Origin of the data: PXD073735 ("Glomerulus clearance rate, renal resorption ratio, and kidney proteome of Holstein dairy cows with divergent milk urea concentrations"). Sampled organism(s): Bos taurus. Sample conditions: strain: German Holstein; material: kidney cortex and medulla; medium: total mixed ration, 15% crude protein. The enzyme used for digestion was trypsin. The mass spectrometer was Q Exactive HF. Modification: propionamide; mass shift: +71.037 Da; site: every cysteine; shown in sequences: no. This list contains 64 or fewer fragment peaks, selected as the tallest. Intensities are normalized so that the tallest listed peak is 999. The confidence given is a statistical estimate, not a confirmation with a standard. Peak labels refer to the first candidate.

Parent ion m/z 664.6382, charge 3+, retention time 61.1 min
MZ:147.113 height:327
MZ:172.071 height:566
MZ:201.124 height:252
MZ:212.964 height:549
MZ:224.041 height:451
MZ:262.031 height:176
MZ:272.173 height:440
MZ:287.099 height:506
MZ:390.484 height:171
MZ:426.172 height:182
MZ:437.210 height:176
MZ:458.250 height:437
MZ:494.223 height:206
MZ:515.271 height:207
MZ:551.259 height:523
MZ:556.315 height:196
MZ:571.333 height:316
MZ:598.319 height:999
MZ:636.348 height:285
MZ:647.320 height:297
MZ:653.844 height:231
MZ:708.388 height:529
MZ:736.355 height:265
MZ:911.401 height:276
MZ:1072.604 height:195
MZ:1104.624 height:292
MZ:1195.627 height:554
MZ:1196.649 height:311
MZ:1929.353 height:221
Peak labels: 272.17 y2 | 458.25 y3 | 571.33 y4 | 708.39 y5 | 1195.63 y9 | 598.32 y9²⁺ | 736.36 y11²⁺ | 172.07 b2 | 287.10 b3 | 653.84 y10-H2O²⁺
Top candidate: NGDYAM(ox)EPNYLHIWPR, probability 0.99
Chemical formula: C90H126N24O26S | Monoisotopic mass: 1990.8996 Da | Intensity explained: 48% | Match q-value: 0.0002 | Order not shown by the fragments: N1-G2, Y4-A5, M6-E7, P8-L11, P15-R16